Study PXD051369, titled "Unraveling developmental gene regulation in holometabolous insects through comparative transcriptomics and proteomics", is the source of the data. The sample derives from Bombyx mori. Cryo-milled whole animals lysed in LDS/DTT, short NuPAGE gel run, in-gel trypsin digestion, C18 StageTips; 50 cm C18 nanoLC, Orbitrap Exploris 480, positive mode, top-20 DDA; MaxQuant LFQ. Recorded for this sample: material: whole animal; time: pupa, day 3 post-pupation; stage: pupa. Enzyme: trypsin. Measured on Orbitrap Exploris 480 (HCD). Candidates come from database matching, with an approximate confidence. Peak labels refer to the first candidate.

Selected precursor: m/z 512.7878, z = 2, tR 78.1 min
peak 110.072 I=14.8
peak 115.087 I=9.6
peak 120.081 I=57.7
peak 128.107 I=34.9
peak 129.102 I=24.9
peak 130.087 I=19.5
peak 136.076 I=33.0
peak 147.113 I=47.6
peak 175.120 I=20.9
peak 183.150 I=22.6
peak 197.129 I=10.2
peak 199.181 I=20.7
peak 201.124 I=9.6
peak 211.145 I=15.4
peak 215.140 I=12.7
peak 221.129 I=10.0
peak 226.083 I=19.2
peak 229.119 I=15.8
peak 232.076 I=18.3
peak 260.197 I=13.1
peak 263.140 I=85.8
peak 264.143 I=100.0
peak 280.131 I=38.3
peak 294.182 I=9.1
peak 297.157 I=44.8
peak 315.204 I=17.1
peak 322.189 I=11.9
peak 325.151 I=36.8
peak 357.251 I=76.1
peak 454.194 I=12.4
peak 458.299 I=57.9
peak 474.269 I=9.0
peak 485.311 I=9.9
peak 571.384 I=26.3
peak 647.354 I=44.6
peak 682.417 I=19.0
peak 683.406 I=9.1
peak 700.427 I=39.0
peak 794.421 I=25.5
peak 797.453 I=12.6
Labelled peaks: 147.113 -> y1 +K | 260.197 -> y2 +I | 357.251 -> y3 +P | 458.299 -> y4 +T | 571.384 -> y5 +I | 700.427 -> y6 +E | 226.083 -> b2 +(-17.03)-QN | 325.151 -> b3 +V | 454.194 -> b4 +E | 129.102 -> y1-H2O | 130.087 -> y1-NH3 | 682.417 -> y6-H2O | 683.406 -> y6-NH3 | 297.157 -> a3
Sequences that fit:
1) (-17.03)-QNVEITPIK, very strong
Modifications: cyclisation to pyroglutamate on the N-terminus
Calculated monoisotopic mass: 1023.5601 Da
Explained intensity: 40%
Neutral mass: 1023.561 Da
Order not fixed by the main ion series: Q1-N2